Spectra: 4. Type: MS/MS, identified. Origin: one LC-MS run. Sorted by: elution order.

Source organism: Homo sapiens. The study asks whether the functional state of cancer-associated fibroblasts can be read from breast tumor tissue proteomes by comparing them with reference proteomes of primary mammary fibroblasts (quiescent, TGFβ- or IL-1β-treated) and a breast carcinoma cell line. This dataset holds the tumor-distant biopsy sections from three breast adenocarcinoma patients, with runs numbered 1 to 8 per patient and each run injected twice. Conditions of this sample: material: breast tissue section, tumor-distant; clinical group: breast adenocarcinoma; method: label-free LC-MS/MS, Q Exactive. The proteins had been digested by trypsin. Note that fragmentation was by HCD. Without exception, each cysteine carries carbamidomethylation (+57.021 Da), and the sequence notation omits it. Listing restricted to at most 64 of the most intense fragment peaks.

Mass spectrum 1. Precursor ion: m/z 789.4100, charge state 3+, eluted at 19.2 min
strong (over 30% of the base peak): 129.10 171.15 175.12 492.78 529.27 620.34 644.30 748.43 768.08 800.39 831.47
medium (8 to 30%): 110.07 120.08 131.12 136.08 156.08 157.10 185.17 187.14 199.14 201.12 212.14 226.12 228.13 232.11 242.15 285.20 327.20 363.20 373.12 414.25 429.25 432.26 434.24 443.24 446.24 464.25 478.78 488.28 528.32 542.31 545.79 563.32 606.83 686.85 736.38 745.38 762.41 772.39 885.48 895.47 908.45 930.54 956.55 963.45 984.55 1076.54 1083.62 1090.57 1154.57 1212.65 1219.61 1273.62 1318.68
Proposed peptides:
#1 KREDDKLVVECVM[Oxidation]KGVTSTR (prob. 99%)
Explained peaks: 620.34 -> y6, 529.27 -> b4, 129.10 -> int. GV-CO, 831.47 -> y8-CH4SO, 768.08 -> parent-CH4SO(3+), 175.12 -> y1, 748.43 -> y7, 492.78 -> b8(2+), 171.15 -> int. VV-CO, 644.30 -> b5, 464.25 -> y4, 434.24 -> b7-H2O(2+), 1090.57 -> y10-CH4SO, 542.31 -> b9(2+), 443.24 -> b7(2+), 199.14 -> int. VV, 1219.61 -> y11-CH4SO, 984.55 -> b8, 157.10 -> int. GV, 930.54 -> y9-CH4SO, 446.24 -> y4-H2O, 895.47 -> y8, 606.83 -> b10(2+), 363.20 -> y3, 1318.68 -> y12-CH4SO, 563.32 -> y5, 772.39 -> b6, 885.48 -> b7, 201.12 -> int. VT, 686.85 -> b11(2+), 285.20 -> b2, 1083.62 -> b9, 1212.65 -> b10, 414.25 -> b3, 1154.57 -> y10, 956.55 -> a8, 736.38 -> b12(2+)

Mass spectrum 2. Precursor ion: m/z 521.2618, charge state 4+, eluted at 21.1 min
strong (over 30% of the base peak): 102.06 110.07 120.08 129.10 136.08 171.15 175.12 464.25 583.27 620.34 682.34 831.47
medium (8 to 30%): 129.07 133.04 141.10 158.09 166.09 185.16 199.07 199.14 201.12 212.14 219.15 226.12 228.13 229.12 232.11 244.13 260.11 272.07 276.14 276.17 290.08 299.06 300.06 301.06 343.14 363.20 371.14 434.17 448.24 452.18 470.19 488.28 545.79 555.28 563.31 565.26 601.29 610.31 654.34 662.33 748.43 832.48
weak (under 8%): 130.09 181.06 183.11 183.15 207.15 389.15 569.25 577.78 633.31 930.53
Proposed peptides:
#1 EDDKLVVECVM[Oxidation]KGVTSTR (prob. 99%)
Explained peaks: 620.34 -> y6, 583.27 -> b5-H2O, 175.12 -> y1, 464.25 -> y4, 682.34 -> b6-H2O, 102.06 -> a1, 831.47 -> y8-CH4SO, 748.43 -> y7, 133.04 -> immonium C(cam), 601.29 -> b5, 363.20 -> y3, 545.79 -> y10-CH4SO(2+), 371.14 -> int. VEC-H2O, 158.09 -> y1-NH3, 563.31 -> y5, 448.24 -> y8(2+), 470.19 -> b4-H2O, 276.17 -> y2, 389.15 -> int. VEC, 930.53 -> y9-CH4SO, 577.78 -> y10(2+), 633.31 -> y11-H2O(2+)

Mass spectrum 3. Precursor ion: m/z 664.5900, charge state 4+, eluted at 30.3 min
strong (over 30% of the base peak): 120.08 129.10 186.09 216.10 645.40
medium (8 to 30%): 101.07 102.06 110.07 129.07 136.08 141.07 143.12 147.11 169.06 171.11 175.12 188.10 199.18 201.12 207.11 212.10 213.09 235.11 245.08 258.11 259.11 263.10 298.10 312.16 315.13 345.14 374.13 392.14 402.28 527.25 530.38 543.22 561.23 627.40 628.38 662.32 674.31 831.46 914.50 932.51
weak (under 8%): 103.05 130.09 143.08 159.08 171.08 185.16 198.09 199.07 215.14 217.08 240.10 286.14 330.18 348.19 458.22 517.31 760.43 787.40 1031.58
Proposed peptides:
#1 NTEISFILGQEFDEVTADDRKVK with an M+1 precursor (prob. 90%)
Explained peaks: 120.08 -> immonium F, 645.40 -> y5, 216.10 -> b2, 129.10 -> y1-H2O, 186.09 -> int. GQ, 530.38 -> y4, 245.08 -> int. DE, 932.51 -> y8, 235.11 -> int. SF, 143.12 -> int. LG-CO, 171.11 -> int. LG, 392.14 -> int. EFD, 263.10 -> int. FD, 345.14 -> b3, 201.12 -> int. IS, 102.06 -> immonium E, 101.07 -> immonium Q, 207.11 -> int. SF-CO, 258.11 -> int. QE, 674.31 -> b6-H2O, 188.10 -> a2, 374.13 -> int. EFD-H2O, 147.11 -> y1, 914.50 -> y8-H2O, 315.13 -> int. GQE, 628.38 -> y5-NH3, 831.46 -> y7, 627.40 -> y5-H2O, 199.07 -> b2-NH3, 130.09 -> y1-NH3, 1031.58 -> y9, 348.19 -> int. ISF, 787.40 -> b7-H2O, 198.09 -> b2-H2O, 760.43 -> y6, 240.10 -> int. QE-H2O, 458.22 -> b4, 330.18 -> int. ISF-H2O, 217.08 -> int. DE-CO

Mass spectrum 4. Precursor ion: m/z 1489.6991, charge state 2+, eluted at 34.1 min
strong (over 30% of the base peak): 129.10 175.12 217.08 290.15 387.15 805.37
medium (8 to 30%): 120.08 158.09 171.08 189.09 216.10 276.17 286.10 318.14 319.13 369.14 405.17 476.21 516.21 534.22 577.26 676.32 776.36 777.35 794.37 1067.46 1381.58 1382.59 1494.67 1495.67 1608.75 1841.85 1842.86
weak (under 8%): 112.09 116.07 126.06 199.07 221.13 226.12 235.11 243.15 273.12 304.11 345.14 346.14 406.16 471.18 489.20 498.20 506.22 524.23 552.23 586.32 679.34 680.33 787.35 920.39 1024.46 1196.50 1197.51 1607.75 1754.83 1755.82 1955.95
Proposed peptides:
#1 SESTFKNTEISFILGQEFDEVTADDR (prob. 99%)
Explained peaks: 290.15 -> y2, 175.12 -> y1, 217.08 -> b2, 805.37 -> y7, 387.15 -> b4-H2O, 120.08 -> immonium F, 577.26 -> y5, 276.17 -> int. FK, 189.09 -> a2, 1382.59 -> y12 isotope, 1381.58 -> y12, 676.32 -> y6, 286.10 -> b3-H2O, 1495.67 -> y13 isotope, 1494.67 -> y13, 405.17 -> y3, 1842.86 -> y16 isotope, 1067.46 -> y9, 534.22 -> b5-H2O, 216.10 -> int. NT, 476.21 -> y4, 794.37 -> b7, 777.35 -> b7-NH3, 1841.85 -> y16, 158.09 -> y1-NH3, 1608.75 -> y14 isotope, 776.36 -> b7-H2O, 304.11 -> b3, 920.39 -> y8, 273.12 -> y2-NH3, 199.07 -> b2-H2O, 1197.51 -> y10 isotope, 1607.75 -> y14, 1196.50 -> y10, 1755.82 -> y15 isotope, 787.35 -> y7-H2O, 243.15 -> int. KN, 680.33 -> b6, 345.14 -> int. NTE, 524.23 -> a5, 1024.46 -> b9, 112.09 -> immonium R-NH3, 1754.83 -> y15, 552.23 -> b5, 235.11 -> int. SF